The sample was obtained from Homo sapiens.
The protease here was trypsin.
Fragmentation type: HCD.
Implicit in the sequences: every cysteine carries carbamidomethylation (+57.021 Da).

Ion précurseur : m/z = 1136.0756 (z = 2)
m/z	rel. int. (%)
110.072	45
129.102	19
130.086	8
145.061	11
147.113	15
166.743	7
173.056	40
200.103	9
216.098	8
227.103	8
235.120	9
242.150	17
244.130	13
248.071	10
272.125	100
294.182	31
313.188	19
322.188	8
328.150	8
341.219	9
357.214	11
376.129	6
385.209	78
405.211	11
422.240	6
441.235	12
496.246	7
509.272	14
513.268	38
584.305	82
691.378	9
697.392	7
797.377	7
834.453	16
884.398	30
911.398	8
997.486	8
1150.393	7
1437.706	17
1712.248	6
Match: [Carbamyl]-EVIQALHPETLISCQSQFK
Assignment confidence: very high
Other possibilities: none close
PTMs: carbamylation on the N-terminus
Elemental formula: C99H159N27O32S
Theoretical neutral mass: 2270.1365 Da
Protein's organism: Homo sapiens
Precursor neutral mass: 2270.137 Da
Fragment ions: 272.125 -> b(2), 584.305 -> b(5), 385.209 -> b(3), 110.072 -> imm(H), 173.056 -> b(1), 513.268 -> b(4), 294.182 -> y(2), 884.398 -> y(7), 313.188 -> int. IQA, 129.102 -> y(1)-H2O, 1437.706 -> y(12), 242.150 -> int. IQ, 834.453 -> b(7), 147.113 -> y(1), 509.272 -> y(4), 244.130 -> a(2), 441.235 -> int. PETL, 357.214 -> a(3), 405.211 -> y(3)-NH3, 145.061 -> a(1), 248.071 -> int. SC, 341.219 -> int. VIQ, 235.120 -> int. HP, 200.103 -> int. QA, 130.086 -> y(1)-NH3, 227.103 -> int. PE, 322.188 -> int. ALH, 328.150 -> int. PET, 997.486 -> y(8), 216.098 -> int. QS, 496.246 -> b(4)-NH3, 697.392 -> b(6), 376.129 -> int. SCQ, 422.240 -> y(3)